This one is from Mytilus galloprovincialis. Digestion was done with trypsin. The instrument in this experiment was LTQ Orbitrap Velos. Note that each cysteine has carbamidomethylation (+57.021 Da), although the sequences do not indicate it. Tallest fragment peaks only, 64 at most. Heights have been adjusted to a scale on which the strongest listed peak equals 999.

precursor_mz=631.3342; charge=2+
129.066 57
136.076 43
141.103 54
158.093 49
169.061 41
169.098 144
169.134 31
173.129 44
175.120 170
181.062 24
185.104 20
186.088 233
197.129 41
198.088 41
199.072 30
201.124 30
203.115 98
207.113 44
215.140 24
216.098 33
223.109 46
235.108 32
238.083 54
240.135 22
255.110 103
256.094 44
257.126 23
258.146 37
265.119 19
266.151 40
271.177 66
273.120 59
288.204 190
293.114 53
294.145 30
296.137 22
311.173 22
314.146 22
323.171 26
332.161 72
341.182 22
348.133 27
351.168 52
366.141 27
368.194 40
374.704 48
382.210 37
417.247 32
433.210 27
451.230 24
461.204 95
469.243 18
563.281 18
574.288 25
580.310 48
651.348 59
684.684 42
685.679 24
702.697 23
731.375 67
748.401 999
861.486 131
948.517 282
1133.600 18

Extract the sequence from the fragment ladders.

The precursor has m/z 631.3342 and charge 2+, which gives a neutral mass of 1260.654 Da.

y ions: C-terminus first, starting mass water plus a proton (19.018):
y1 175.120: +156.102 = R
y2 288.204: +113.084 = L/I
y3 417.247: +129.043 = E
y4 580.310: +163.063 = Y
y5 651.348: +71.038 = A
y6 748.401: +97.053 = P
y7 861.486: +113.085 = L/I
y8 948.517: +87.031 = S
y10 1133.600: +185.083 = a gap consistent with A + N, or G + Q
Beyond the last y ion, up to the whole peptide (MH+): 128.06 = a gap consistent with Q, or A + G

The b series is read from the N-terminus and starts from a proton (1.007):
b(n) 129.066: +128.059 = a gap consistent with Q, or A + G
b(n) 186.088: +57.022 = G
b(n) 314.146: +128.058 = Q

Result: <128.059>GQSLPAYELR, incomplete where a mass is shown. Read L as L or I.

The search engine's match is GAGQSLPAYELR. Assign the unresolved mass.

128.059 = GA (calculated 128.059)
Peptide mass: 1260.646 Da (calculated).

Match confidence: 0.99
Ions assigned:
129.07,b2
136.08,immonium Y
141.10,internal-PA-CO
158.09,a3
169.10,internal-PA
173.13,internal-SL-CO
175.12,y1
186.09,b3
198.09,internal-QS-H2O
201.12,internal-SL
207.11,internal-AY-CO
216.10,internal-QS
235.11,internal-AY
255.11,internal-GQS-H2O
257.13,internal-AGQ
265.12,internal-YE-CO
271.18,y2-NH3
273.12,internal-GQS
288.20,y2
293.11,internal-YE
296.14,b4-H2O
314.15,b4
332.16,internal-PAY
374.70,y6++
417.25,y3
461.20,internal-PAYE
563.28,y4-NH3
574.29,internal-PAYEL
580.31,y4
651.35,y5
731.38,y6-NH3
748.40,y6
861.49,y7
948.52,y8
1133.60,y10